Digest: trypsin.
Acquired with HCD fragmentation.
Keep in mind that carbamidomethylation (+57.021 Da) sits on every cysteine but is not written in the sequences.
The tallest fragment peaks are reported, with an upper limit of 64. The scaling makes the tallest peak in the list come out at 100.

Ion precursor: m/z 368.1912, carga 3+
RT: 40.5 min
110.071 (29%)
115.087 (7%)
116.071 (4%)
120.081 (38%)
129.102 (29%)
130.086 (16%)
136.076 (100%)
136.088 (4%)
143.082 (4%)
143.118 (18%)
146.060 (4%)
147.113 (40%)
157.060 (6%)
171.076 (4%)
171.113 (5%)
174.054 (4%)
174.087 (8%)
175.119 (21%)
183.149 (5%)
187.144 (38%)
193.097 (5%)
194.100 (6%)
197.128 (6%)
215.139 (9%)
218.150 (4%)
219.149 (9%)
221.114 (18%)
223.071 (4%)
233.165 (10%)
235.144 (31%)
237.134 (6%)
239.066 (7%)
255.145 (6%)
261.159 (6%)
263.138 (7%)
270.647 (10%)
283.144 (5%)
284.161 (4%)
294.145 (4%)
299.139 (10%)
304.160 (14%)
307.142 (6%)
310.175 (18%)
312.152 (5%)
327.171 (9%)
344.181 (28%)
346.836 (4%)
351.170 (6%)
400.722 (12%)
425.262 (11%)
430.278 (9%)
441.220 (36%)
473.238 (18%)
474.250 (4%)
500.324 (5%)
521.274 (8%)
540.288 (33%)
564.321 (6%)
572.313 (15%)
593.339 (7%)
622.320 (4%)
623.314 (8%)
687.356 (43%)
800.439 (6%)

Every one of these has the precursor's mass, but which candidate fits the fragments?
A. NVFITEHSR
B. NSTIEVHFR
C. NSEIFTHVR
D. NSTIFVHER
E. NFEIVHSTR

Answer: D
Tally of matched b and y ions: 1 for A, 5 for B, 1 for C, 10 for D and 1 for E.

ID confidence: secure
Peak annotations: 110.071 is imm(H) | 120.081 is imm(F) | 174.087 is a2 | 175.119 is y1 | 221.114 is y3(2+) | 270.647 is y4(2+) | 304.160 is y2 | 344.181 is y5(2+) | 400.722 is y6(2+) | 441.220 is y3 | 540.288 is y4 | 687.356 is y5 | 800.439 is y6